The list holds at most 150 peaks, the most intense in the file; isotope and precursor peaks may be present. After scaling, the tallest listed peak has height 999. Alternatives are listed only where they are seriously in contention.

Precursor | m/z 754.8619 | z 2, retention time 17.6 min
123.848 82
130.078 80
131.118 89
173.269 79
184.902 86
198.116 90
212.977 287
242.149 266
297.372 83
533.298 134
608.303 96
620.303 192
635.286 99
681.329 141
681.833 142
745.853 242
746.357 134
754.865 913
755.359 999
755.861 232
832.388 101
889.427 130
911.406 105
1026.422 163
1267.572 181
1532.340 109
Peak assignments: 533.298 y4, 832.388 y7, 889.427 y8, 1026.422 y9, 1267.572 y12, 242.149 b2, 620.303 b6, 681.329 b13²⁺, 608.303 b12-NH3²⁺, 745.853 precursor-H2O²⁺, 754.865 precursor²⁺, 681.833 b13²⁺ isotope, 746.357 precursor-H2O²⁺ isotope
Peptide: LQAAVDGPSDKKEE with a sodium ion in place of a proton (+21.982 Da) (unlocalised)
Estimated confidence: low
Observed mass: 1507.709 Da

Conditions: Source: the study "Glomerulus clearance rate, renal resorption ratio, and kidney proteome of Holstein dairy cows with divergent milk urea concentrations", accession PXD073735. The biological source of the sample is Bos taurus. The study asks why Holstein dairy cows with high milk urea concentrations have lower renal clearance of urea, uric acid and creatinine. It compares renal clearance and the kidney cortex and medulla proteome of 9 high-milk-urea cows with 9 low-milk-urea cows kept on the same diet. Conditions of this sample: strain: German Holstein; material: kidney cortex and medulla; medium: total mixed ration, 15% crude protein. The peptides come from proteins digested with trypsin. The mass spectrometer used for acquisition was Q Exactive HF.